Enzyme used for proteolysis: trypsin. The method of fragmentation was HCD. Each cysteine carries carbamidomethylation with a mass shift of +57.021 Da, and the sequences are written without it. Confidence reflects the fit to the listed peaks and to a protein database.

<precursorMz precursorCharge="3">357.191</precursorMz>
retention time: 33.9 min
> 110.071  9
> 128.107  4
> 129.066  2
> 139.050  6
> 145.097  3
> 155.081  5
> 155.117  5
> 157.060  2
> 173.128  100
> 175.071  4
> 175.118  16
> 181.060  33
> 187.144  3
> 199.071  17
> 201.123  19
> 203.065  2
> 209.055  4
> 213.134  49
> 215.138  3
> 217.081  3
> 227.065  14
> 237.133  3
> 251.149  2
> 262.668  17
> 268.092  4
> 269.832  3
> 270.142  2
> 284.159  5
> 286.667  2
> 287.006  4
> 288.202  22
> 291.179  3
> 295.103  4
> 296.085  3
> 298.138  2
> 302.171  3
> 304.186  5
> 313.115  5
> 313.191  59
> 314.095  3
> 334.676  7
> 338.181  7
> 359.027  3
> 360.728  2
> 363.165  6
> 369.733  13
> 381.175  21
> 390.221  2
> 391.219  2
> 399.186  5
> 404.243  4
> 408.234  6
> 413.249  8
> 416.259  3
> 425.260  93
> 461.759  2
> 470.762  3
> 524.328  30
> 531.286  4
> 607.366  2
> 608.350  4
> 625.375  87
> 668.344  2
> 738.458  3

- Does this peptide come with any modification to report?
  No modifications to list.

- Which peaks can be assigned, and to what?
  110.07 is immonium H, 173.13 is internal-SI-CO, 175.07 is internal-DS-CO, 175.12 is y1, 187.14 is internal-IT-CO, 201.12 is internal-SI, 203.07 is internal-DS, 213.13 is y3 2+, 215.14 is internal-IT, 217.08 is a2, 227.07 is b2-H2O, 237.13 is internal-VH, 251.15 is internal-HI, 262.67 is y4 2+, 284.16 is internal-SIT-H2O, 288.20 is y2, 302.17 is internal-SIT, 304.19 is y5-H2O 2+, 313.19 is y5 2+, 314.10 is b3-H2O, 338.18 is internal-TVH, 360.73 is y6-H2O 2+, 369.73 is y6 2+, 404.24 is y7-H2O 2+, 408.23 is y3-NH3, 413.25 is y7 2+, 425.26 is y3, 461.76 is y8-H2O 2+, 470.76 is y8 2+, 524.33 is y4, 607.37 is y5-H2O, 608.35 is y5-NH3, 625.38 is y5, 738.46 is y6

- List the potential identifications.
  EDSITVHIR
Est. probability: 0.99

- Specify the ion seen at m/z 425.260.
  At m/z 425.260: y3, corresponding to the last 3 residues (HIR), charge 1+.

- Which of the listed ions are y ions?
  y1, y2, y3, y4, y5, y6, y7 and y8.

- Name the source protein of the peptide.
  Transcription factor E2F6 (E2F6, O75461), residues 217 to 225.

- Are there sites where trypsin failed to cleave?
  None were missed.